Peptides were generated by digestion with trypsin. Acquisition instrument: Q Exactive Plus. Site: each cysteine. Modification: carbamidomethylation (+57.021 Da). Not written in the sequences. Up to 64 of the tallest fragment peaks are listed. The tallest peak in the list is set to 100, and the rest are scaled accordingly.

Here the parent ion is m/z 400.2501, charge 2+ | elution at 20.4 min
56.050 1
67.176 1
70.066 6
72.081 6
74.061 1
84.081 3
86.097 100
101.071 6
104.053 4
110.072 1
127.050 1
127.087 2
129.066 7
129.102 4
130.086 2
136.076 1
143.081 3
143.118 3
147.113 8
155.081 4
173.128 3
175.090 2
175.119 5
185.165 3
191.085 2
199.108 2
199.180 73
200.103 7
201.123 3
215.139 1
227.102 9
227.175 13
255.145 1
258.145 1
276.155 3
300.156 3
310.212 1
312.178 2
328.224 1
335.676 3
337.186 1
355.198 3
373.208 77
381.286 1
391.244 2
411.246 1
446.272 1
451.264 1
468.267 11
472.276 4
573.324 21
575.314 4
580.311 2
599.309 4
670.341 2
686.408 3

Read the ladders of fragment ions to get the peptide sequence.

With a charge of 2+, the precursor at m/z 400.2501 amounts to 798.486 Da as a neutral molecule.

y ions in order from the C-terminus, measured from water plus a proton (19.018):
y1 147.113: +128.095 = K
y2 276.155: +129.042 = E
y3 373.208: +97.053 = P
y4 472.276: +99.068 = V
y5 573.324: +101.048 = T
y6 686.408: +113.084 = L/I
Last y ion to MH+: 113.08 = L/I

b ions, from the N-terminus, starting at a proton (1.007):
b2 227.175: +226.168 = tentatively L/I + L/I
b3 328.224: +101.049 = T

This spectrum was matched to LITVPEK, which has a computed mass of 798.485 Da. Telling L from I takes more than these masses.

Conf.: 99%
Interpreted peaks: 147.11 is y1 | 276.16 is y2 | 373.21 is y3 | 472.28 is y4 | 573.32 is y5 | 686.41 is y6 | 227.18 is b2 | 328.22 is b3 | 129.10 is y1-H2O | 130.09 is y1-NH3 | 258.15 is y2-H2O | 355.20 is y3-H2O | 310.21 is b3-H2O | 199.18 is a2 | 391.24 is precursor-H2O^2+ | 173.13 is internal-TV-CO | 199.11 is internal-PE-CO | 201.12 is internal-TV | 215.14 is internal-IT | 227.10 is internal-PE | 70.07 is immonium P | 72.08 is immonium V | 74.06 is immonium T | 84.08 is immonium K-NH3 | 86.10 is immonium L/I